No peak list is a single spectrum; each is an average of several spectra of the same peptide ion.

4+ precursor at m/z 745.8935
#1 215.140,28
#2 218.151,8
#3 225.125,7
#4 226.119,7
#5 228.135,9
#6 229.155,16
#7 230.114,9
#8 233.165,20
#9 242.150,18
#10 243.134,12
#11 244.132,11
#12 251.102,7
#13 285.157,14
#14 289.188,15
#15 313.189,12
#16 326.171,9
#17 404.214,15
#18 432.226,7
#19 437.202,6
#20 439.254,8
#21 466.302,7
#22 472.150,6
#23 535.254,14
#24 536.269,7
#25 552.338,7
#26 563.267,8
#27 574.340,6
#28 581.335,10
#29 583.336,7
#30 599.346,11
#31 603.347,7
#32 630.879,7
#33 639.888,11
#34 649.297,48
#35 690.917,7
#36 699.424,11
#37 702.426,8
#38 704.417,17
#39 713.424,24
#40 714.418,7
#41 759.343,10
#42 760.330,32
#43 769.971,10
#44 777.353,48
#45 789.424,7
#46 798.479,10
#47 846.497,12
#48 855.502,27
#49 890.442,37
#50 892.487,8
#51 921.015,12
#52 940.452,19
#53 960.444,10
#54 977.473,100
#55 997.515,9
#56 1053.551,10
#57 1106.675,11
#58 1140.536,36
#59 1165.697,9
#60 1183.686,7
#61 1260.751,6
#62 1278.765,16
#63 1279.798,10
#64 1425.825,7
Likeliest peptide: EIKIDKPVELIFIGNMYSLQNMDAAK 0.99
Modified residues: none | Elemental formula: C134H218N32O40S2 | Share of listed intensity explained: 76% | Backbone bonds with an ion: 17 of 25 | Order not shown by the fragments: E1-I2, K3-D5, K6-L10, A25-K26
Marked peaks:
#1 215.140,28 (a(2))
#2 218.151,8 (y(2))
#3 225.125,7 (b(2)-H2O)
#4 226.119,7 (?)
#5 228.135,9 (?)
#6 229.155,16 (?)
#7 230.114,9 (?)
#8 233.165,20 (?)
#9 242.150,18 (internal-LQ)
#10 243.134,12 (b(2))
#11 244.132,11 (internal-DK)
#12 251.102,7 (internal-YS)
#13 285.157,14 (internal-IGN)
#14 289.188,15 (y(3))
#15 313.189,12 (?)
#16 326.171,9 (internal-PVE)
#17 404.214,15 (y(4))
#18 432.226,7 (internal-FIGN)
#19 437.202,6 (?)
#20 439.254,8 (internal-PVEL)
#21 466.302,7 (b(4)-H2O)
#22 472.150,6 (?)
#23 535.254,14 (y(5))
#24 536.269,7 (?)
#25 552.338,7 (internal-PVELI)
#26 563.267,8 (?)
#27 574.340,6 (b(10)-H2O++)
#28 581.335,10 (b(5)-H2O)
#29 583.336,7 (?)
#30 599.346,11 (b(5))
#31 603.347,7 (?)
#32 630.879,7 (b(11)-H2O++)
#33 639.888,11 (b(11)++)
#34 649.297,48 (y(6))
#35 690.917,7 (?)
#36 699.424,11 (?)
#37 702.426,8 (?)
#38 704.417,17 (b(12)-H2O++)
#39 713.424,24 (b(12)++)
#40 714.418,7 (?)
#41 759.343,10 (y(7)-H2O)
#42 760.330,32 (y(7)-NH3)
#43 769.971,10 (b(13)++)
#44 777.353,48 (y(7))
#45 789.424,7 (?)
#46 798.479,10 (b(14)++)
#47 846.497,12 (b(15)-H2O++)
#48 855.502,27 (b(15)++)
#49 890.442,37 (y(8))
#50 892.487,8 (?)
#51 921.015,12 (b(16)++)
#52 940.452,19 (?)
#53 960.444,10 (y(9)-NH3)
#54 977.473,100 (y(9))
#55 997.515,9 (?)
#56 1053.551,10 (?)
#57 1106.675,11 (?)
#58 1140.536,36 (y(10))
#59 1165.697,9 (b(10))
#60 1183.686,7 (?)
#61 1260.751,6 (b(11)-H2O)
#62 1278.765,16 (b(11))
#63 1279.798,10 (?)
#64 1425.825,7 (b(12))

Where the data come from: The sample was prepared from Escherichia coli. Fragmentation | HCD.